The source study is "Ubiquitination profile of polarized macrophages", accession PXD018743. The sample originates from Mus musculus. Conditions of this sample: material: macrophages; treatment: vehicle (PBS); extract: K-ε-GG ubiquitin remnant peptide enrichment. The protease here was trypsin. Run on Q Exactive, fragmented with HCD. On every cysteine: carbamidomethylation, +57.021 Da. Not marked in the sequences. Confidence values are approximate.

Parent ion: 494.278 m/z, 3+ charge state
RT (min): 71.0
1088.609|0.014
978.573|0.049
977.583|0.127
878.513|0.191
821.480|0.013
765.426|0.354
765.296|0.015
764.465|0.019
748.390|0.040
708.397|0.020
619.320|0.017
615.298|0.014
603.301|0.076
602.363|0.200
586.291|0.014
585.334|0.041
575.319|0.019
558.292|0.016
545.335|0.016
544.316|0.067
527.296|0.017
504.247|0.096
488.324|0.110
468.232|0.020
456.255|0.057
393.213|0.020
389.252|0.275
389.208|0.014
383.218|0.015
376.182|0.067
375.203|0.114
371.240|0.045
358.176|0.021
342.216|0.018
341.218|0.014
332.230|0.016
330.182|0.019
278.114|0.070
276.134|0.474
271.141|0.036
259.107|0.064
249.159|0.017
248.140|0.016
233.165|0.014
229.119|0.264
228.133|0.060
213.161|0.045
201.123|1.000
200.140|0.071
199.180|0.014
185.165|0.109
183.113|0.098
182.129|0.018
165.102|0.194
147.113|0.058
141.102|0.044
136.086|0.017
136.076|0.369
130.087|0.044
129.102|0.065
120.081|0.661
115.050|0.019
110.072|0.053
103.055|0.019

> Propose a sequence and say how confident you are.
DLFQVIYNVK[GG]K
Confidence: 0.99

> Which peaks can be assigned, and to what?
201.123 a2, 120.081 Imm-F, 276.134 int FQ, 136.076 Imm-Y, 765.426 y5, 389.252 y2, 229.119 b2, 602.363 y4, 878.513 y6, 977.583 y7, 375.203 int FQV, 488.324 y3, 185.165 int VI-28, 504.247 b4, 200.140 int QV-28, 278.114 int YN, 376.182 b3, 129.102 y1-18, 228.133 int QV, 147.113 y1, 456.255 int NVK[GG], 213.161 int VI, 371.240 y2-18, 130.087 y1-17, 585.334 y4-17, 358.176 b3-18, 342.216 int VK[GG], 619.320 int YNVK[GG], 248.140 int FQ-28, 383.218 y5(2+), 341.218 int QVI, 1088.609 y8-17, 586.291 b5-17